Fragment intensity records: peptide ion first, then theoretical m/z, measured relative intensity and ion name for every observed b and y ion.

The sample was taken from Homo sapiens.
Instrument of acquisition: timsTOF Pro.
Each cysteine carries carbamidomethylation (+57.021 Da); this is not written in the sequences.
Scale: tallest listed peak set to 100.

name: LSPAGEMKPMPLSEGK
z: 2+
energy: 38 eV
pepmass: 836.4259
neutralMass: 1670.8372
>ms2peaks
[333.177, 26] = y3
[420.209, 100] = y4
[533.293, 53] = y5
[555.277, 24] = b6
[630.346, 43] = y6
[686.318, 41] = b7
[814.413, 10] = b8
[858.439, 67] = y8
[911.466, 40] = b9
[1042.506, 24] = b10
[1117.574, 32] = y10
[1252.643, 30] = b12
[1339.675, 10] = b13

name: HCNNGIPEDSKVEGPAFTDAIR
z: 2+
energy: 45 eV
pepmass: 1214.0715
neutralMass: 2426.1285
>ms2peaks
[298.097, 100] = b2
[359.240, 77] = y3
[474.267, 32] = y4
[526.183, 73] = b4
[575.315, 15] = y5
[583.204, 80] = b5
[696.288, 80] = b6
[890.473, 58] = y8
[947.495, 16] = y9
[1037.411, 30] = b9
[1076.537, 30] = y10

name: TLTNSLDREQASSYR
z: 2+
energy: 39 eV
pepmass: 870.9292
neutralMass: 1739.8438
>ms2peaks
[512.246, 100] = y4
[517.262, 62] = b5
[583.283, 38] = y5
[711.342, 61] = y6
[840.385, 30] = y7
[996.486, 86] = y8
[1403.676, 15] = b13

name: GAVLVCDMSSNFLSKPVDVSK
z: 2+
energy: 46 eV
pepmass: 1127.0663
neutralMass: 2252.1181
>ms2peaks
[228.134, 36] = b3
[234.145, 27] = y2
[333.213, 46] = y3
[341.218, 61] = b4
[440.287, 47] = b5
[448.240, 100] = y4
[600.317, 34] = b6
[644.361, 81] = y6
[715.344, 14] = b7
[772.456, 37] = y7
[846.385, 9] = b8
[859.488, 30] = y8
[933.417, 36] = b9
[972.572, 27] = y9
[1020.449, 21] = b10
[1119.641, 26] = y10
[1134.492, 13] = b11
[1233.684, 6] = y11
[1281.560, 27] = b12
[1320.716, 14] = y12
[1394.644, 34] = b13
[1407.748, 20] = y13
[1481.676, 17] = b14
[1538.788, 21] = y14
[1653.815, 6] = y15

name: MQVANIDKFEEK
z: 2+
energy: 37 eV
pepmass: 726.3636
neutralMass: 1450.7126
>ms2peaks
[260.106, 100] = b2
[276.155, 53] = y2
[359.175, 74] = b3
[405.198, 35] = y3
[430.212, 37] = b4
[544.255, 10] = b5
[552.266, 83] = y4
[657.339, 24] = b6
[680.361, 38] = y5
[795.388, 43] = y6
[908.472, 58] = y7
[1022.515, 10] = y8
[1093.552, 48] = y9
[1176.572, 25] = b10
[1192.621, 13] = y10

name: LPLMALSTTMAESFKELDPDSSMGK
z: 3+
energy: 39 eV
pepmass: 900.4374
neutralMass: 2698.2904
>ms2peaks
[211.144, 93] = b2
[422.207, 77] = y4
[455.269, 41] = b4
[509.239, 87] = y5
[526.306, 79] = b5
[639.390, 16] = b6
[721.319, 16] = y7
[726.422, 64] = b7
[827.470, 87] = b8
[886.398, 100] = y16 2+
[928.517, 41] = b9
[987.445, 36] = y18 2+
[989.997, 54] = b18 2+
[1030.961, 82] = y19 2+
[1123.022, 39] = y21 2+
[1188.542, 74] = y22 2+
[1245.084, 39] = y23 2+

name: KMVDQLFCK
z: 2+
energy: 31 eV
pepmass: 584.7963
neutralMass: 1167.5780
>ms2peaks
[307.143, 100] = y2
[359.211, 65] = b3
[454.212, 77] = y3
[474.238, 43] = b4
[567.296, 52] = y4
[602.297, 18] = b5
[695.354, 31] = y5
[715.381, 89] = b6
[810.381, 45] = y6
[862.449, 15] = b7
[909.450, 17] = y7
[1022.480, 60] = b8
[1040.490, 17] = y8

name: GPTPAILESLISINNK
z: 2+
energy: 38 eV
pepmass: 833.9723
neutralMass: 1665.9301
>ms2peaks
[256.129, 65] = b3
[261.156, 64] = y2
[353.182, 58] = b4
[375.199, 26] = y3
[424.219, 60] = b5
[488.283, 69] = y4
[537.303, 61] = b6
[575.315, 100] = y5
[650.387, 46] = b7
[688.399, 96] = y6
[779.430, 12] = b8
[801.483, 82] = y7
[866.462, 14] = b9
[888.515, 69] = y8
[1017.557, 70] = y9
[1092.630, 35] = b11
[1130.642, 79] = y10
[1314.763, 12] = y12
[1411.816, 12] = y13

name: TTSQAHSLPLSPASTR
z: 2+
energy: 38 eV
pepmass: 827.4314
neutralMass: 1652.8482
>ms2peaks
[531.289, 69] = y5
[618.321, 36] = y6
[626.289, 33] = b6
[713.321, 100] = b7
[731.405, 87] = y7
[826.405, 89] = b8
[828.457, 70] = y8
[941.541, 54] = y9

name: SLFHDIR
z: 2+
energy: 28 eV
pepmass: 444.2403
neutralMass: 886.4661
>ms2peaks
[201.123, 43] = b2
[288.203, 86] = y2
[403.230, 52] = y3
[485.251, 16] = b4
[540.289, 100] = y4
[600.278, 8] = b5
[687.357, 88] = y5
[800.441, 11] = y6

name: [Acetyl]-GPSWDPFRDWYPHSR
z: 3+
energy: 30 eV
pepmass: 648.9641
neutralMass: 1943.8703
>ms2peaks
[284.124, 43] = b3
[496.263, 26] = y4
[585.230, 33] = b5
[659.326, 52] = y5
[680.831, 100] = y10 2+
[738.344, 8] = y11 2+
[831.384, 42] = y12 2+
[874.900, 30] = y13 2+

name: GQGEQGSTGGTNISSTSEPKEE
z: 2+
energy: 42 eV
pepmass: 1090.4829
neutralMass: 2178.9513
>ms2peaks
[405.198, 41] = y3
[500.210, 49] = b5
[502.251, 100] = y4
[557.231, 34] = b6
[631.293, 69] = y5
[644.263, 37] = b7
[718.325, 64] = y6
[745.311, 64] = b8
[819.373, 37] = y7
[859.354, 14] = b10
[906.405, 47] = y8
[960.402, 29] = b11
[993.437, 63] = y9
[1074.445, 27] = b12
[1106.521, 13] = y10
[1187.529, 25] = b13
[1321.612, 65] = y12
[1378.633, 13] = y13
[1435.655, 60] = y14
[1678.715, 60] = b18
[1680.756, 13] = y17

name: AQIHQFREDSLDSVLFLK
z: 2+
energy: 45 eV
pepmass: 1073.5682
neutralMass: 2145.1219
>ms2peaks
[260.197, 100] = y2
[407.265, 79] = y3
[520.349, 57] = y4
[578.305, 57] = b5
[706.450, 40] = y6
[725.373, 23] = b6
[1010.517, 92] = b8
[1021.593, 52] = y9
[1440.687, 59] = b12

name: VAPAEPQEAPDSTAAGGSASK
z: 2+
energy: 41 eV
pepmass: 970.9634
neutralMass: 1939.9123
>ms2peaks
[268.166, 29] = b3
[305.182, 26] = y3
[339.203, 27] = b4
[449.235, 22] = y5
[468.245, 100] = b5
[506.257, 31] = y6
[565.298, 25] = b6
[577.294, 27] = y7
[648.331, 5] = y8
[693.357, 25] = b7
[749.379, 12] = y9
[822.399, 28] = b8
[836.411, 11] = y10
[893.436, 23] = b9
[1048.491, 14] = y12
[1105.516, 22] = b11
[1119.528, 24] = y13
[1248.570, 5] = y14
[1364.633, 11] = b14
[1376.629, 26] = y15
[1473.682, 6] = y16
[1673.761, 28] = y18